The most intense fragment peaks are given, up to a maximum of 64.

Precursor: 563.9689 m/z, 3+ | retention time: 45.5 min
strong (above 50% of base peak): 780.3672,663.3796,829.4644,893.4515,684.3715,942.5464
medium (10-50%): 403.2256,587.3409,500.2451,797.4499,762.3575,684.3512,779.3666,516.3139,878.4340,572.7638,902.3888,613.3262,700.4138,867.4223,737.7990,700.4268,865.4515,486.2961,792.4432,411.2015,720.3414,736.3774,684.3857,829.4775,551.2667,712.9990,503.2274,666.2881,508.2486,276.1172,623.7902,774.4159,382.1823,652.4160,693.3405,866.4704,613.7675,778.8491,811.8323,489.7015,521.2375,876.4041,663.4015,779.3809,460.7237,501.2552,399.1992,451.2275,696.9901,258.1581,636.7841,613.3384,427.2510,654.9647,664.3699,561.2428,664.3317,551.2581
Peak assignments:
399.1992 → y(3) +HDK
500.2451 → y(4) +T
613.3262 → y(5) +I
684.3715 → y(6) +A
797.4499 → y(7) +L
693.3405 → b(5)
780.3672 → b(6) +S
893.4515 → b(7) +I
762.3575 → b(6)-H2O
865.4515 → a(7)
What it could be:
1. YRPEFSILAITHDK: 0.99
Modifications: none
Calculated monoisotopic mass: 1688.8886 Da
Intensity explained: 28%
Bond coverage: 7 of 13
Precursor neutral mass: 1688.885 Da
Probable co-eluting peptide: AIIEITPEIK, charge 2, m/z 563.84; its peaks: y(5) 587.3409, y(6) 700.4268, y(7) 829.4644, y(8) 942.5464

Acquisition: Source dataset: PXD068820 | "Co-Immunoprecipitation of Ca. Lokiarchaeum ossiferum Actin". The sample analysed here came from Candidatus Lokiarchaeum ossiferum. Sample conditions: material: formaldehyde-crosslinked cell lysate; treatment: IgG beads (control); extract: immunoprecipitation, on-bead digest. For digestion, trypsin was used. Measurements were performed with timsTOF HT as the instrument.